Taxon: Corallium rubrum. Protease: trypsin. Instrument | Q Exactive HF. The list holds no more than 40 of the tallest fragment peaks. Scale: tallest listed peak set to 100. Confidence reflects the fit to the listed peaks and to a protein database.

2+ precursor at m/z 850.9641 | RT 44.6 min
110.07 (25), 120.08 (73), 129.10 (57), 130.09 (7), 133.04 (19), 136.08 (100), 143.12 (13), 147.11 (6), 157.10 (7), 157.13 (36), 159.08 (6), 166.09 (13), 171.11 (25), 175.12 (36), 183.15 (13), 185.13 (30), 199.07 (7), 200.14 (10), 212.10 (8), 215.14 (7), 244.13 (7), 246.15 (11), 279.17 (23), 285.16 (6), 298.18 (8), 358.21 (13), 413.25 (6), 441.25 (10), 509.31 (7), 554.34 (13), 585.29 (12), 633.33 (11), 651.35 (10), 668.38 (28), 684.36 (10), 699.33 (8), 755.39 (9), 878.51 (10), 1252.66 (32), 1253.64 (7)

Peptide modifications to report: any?
No, none to report.

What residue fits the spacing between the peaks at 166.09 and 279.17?
Peak-to-peak difference 113.08; matches leucine or isoleucine (L/I), residue mass 113.08.

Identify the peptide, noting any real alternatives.
VGQGVINPLSSEAVALF
Posterior probability: 0.99
Could also be: none

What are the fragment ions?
{"120.08": "immonium F", "129.10": "a2", "1252.66": "b13", "668.38": "b7", "279.17": "y2", "166.09": "y1", "554.34": "b6", "585.29": "int. PLSSEA", "651.35": "b7-NH3", "441.25": "b5", "878.51": "b9", "298.18": "int. PLS", "157.10": "b2", "285.16": "b3", "413.25": "a5"}

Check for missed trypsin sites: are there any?
No, none.

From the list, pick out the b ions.
b2, b3, b5, b6, b7, b9 and b13.

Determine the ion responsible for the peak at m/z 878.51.
The ion at m/z 878.51 is b9, corresponding to the first 9 residues (VGQGVINPL), charge 1+.

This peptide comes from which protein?
Scleritin (I1VRM5), residues 37 to 53.